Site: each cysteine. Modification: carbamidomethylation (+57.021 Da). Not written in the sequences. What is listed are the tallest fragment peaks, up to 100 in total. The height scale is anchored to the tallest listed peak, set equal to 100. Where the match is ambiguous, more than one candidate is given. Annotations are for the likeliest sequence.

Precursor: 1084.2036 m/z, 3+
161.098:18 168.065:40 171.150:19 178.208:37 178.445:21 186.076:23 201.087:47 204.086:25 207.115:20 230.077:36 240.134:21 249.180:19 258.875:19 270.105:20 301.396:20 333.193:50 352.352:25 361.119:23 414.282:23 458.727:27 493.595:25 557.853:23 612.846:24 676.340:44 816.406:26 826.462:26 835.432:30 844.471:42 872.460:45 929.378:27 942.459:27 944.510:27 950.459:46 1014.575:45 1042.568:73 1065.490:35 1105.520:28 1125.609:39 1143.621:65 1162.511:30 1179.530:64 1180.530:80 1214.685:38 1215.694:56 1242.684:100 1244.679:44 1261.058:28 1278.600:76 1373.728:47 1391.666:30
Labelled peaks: 1242.684 = b12; 1180.530 = y10 13C; 1278.600 = y11; 1042.568 = b10; 1143.621 = b11; 1179.530 = y10; 1215.694 = a12 13C; 333.193 = y2; 1373.728 = b13; 201.087 = b2; 950.459 = y8; 872.460 = b8; 1014.575 = a10; 676.340 = b6; 844.471 = a8; 1125.609 = b11-18; 1214.685 = a12; 230.077 = int ND; 1065.490 = y9; 1162.511 = y10-17; 835.432 = y7; 816.406 = y15-17^2; 612.846 = b12-18^2; 361.119 = int MND
Candidates:
  AEVYGRPVAVTVMNDGSLLVNDDSSNTIWK	90%
Molecular formula: C141H224N38O48S; Calculated monoisotopic mass: 3249.5976 Da; From protein: Glucose/sorbosone dehydrogenase-like protein (Fjoh_0422, A5FMV9); Location: 390-419; Taxon: Flavobacterium johnsoniae; Neutral mass: 3249.589 Da; Residues the ladder does not order: A1-E2, V3-R6, P7-V8, A9-V10, N14-L19, S24-I28, W29-K30

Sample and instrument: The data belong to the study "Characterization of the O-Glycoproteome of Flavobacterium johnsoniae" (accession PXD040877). Organism(s): Flavobacterium johnsoniae UW101. The sample: strain: UW101; extract: SDS-PAGE gel bands, trypsin digest. Digest: trypsin. What were the spectra measured on? Orbitrap Fusion Lumos.